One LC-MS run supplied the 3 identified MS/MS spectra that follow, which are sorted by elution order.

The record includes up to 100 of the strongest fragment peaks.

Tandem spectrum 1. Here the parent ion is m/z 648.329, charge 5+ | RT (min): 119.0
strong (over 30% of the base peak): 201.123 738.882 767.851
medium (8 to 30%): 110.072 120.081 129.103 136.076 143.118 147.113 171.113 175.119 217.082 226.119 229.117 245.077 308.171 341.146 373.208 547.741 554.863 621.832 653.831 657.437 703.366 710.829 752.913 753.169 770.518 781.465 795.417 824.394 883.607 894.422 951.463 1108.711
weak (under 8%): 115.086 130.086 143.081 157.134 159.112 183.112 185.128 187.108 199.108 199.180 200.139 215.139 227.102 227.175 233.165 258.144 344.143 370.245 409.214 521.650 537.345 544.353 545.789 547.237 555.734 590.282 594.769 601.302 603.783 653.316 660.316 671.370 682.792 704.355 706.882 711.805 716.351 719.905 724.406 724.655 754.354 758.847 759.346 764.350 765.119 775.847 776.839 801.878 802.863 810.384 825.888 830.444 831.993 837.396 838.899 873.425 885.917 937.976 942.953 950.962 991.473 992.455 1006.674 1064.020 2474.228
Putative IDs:
- IGHTGMETEHIVDNILAVSEM[Oxidation]LSEKLPEK at M+1 (99%)
Protein match: Ribosomal L1 domain-containing protein 1 (Rsl1d1, Q8BVY0); Protein's organism: Mus musculus; Observed mass: 3236.609 Da (M+1 peak)
Peak assignments: {"y1": 147.113, "y3": 373.208, "y3^2+": 187.108, "y9^2+": 545.789, "y11^2+": 653.831, "y12^2+": 703.366, "y13^2+": 738.882, "y14^2+": 795.417, "b2": 171.113, "b3": 308.171, "b4": 409.214, "b10^2+": 547.237, "b11^2+": 603.783, "b12^2+": 653.316, "b13^2+": 710.829, "b14^2+": 767.851, "b15^2+": 824.394, "b20^3+": 716.351, "y1-18": 129.103, "y1-17": 130.086, "y2-18": 258.144, "y10-18^2+": 601.302, "y11-64^2+": 621.832, "y12-64^2+": 671.370, "y13-64^2+": 706.882, "b11-18^2+": 594.769, "b14-18^2+": 758.847, "b14-17^2+": 759.346, "a2": 143.118, "immonium H": 110.072, "b10^2+ isotope": 547.741}

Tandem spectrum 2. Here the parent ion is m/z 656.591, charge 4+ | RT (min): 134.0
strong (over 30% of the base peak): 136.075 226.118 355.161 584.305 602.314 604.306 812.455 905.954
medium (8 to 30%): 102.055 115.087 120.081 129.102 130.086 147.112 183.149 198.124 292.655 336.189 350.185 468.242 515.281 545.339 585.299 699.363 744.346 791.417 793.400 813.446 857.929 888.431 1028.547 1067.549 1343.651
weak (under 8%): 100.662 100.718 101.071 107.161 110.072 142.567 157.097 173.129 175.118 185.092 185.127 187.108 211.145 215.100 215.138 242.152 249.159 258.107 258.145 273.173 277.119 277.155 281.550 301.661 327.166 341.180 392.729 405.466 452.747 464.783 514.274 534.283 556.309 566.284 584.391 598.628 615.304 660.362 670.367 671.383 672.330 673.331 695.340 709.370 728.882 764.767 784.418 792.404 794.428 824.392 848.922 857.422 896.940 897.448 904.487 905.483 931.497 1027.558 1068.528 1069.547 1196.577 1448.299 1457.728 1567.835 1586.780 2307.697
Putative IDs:
- KTEGVSPIPQEIFEYLMDRLEK at M+1 (99%)
Protein match: Peregrin (Brpf1, B2RRD7); Protein's organism: Mus musculus; Observed mass: 2622.335 Da (M+1 peak)
Peak assignments: {"y1": 147.112, "y4": 545.339, "y4^2+": 273.173, "y5": 660.362, "y6": 791.417, "y7": 904.487, "y7^2+": 452.747, "y8": 1067.549, "y8^2+": 534.283, "y9": 1196.577, "y10": 1343.651, "y10^2+": 672.330, "y11^2+": 728.882, "y12^2+": 793.400, "y13^2+": 857.422, "y14^2+": 905.954, "y14^3+": 604.306, "b5": 515.281, "b5^2+": 258.145, "b6": 602.314, "b6^2+": 301.661, "b7": 699.363, "b7^2+": 350.185, "b8": 812.455, "y1-18": 129.102, "y1-17": 130.086, "y13-17^2+": 848.922, "y14-18^2+": 896.940, "y14-17^2+": 897.448, "b3-18": 341.180, "b6-18": 584.305, "b6-17": 585.299, "b6-18^2+": 292.655, "b8-18": 794.428, "int GV": 157.097, "int PI-28": 183.149, "int SP": 185.092, "int VS": 187.108, "int PQ-28": 198.124, "int PI": 211.145, "int PQ": 226.118, "int YL-28": 249.159, "int QE": 258.107, "int FE": 277.119, "int YL": 277.155, "int PQE": 355.161, "int IPQE": 468.242, "immonium Q": 101.071, "immonium E": 102.055, "immonium F": 120.081, "immonium Y": 136.075, "y13^2+ isotope": 857.929, "y7 isotope": 905.483}

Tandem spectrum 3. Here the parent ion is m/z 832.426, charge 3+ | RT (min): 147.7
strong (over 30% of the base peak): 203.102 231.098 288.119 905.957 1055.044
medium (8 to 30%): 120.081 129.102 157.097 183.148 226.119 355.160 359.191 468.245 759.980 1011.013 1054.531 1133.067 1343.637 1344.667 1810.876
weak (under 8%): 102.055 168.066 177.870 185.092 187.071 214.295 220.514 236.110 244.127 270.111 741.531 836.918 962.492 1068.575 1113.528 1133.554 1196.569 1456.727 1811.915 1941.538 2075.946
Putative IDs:
- TEGVSPIPQEIFEYLMDRLEK at M+1 (90%)
Protein match: Peregrin (Brpf1, B2RRD7); Protein's organism: Mus musculus; Observed mass: 2494.256 Da (M+1 peak)
Peak assignments: {"y9": 1196.569, "y10": 1343.637, "y11": 1456.727, "y14": 1810.876, "y14^2+": 905.957, "y15^2+": 962.492, "y16^2+": 1011.013, "y17^2+": 1054.531, "b2": 231.098, "b3": 288.119, "y1-18": 129.102, "b3-18": 270.111, "b11-18": 1133.554, "a2": 203.102, "int GV": 157.097, "int SP": 185.092, "int EG": 187.071, "int PQ": 226.119, "int GVS": 244.127, "int PQE": 355.160, "int IPQE": 468.245, "immonium E": 102.055, "immonium F": 120.081}

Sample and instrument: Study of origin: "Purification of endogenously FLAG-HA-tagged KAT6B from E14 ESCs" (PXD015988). Sample from Mus musculus. Sample conditions: strain: E14 embryonic stem cells; material: nuclear extract; genotype: endogenous N-terminal FLAG-HA-tagged Kat6b; treatment: FLAG affinity purification, bait KAT6B; extract: anti-FLAG pull-down eluate, in-gel trypsin digest. Digestion: trypsin. Recorded with HCD fragmentation (instrument: Orbitrap Fusion Lumos).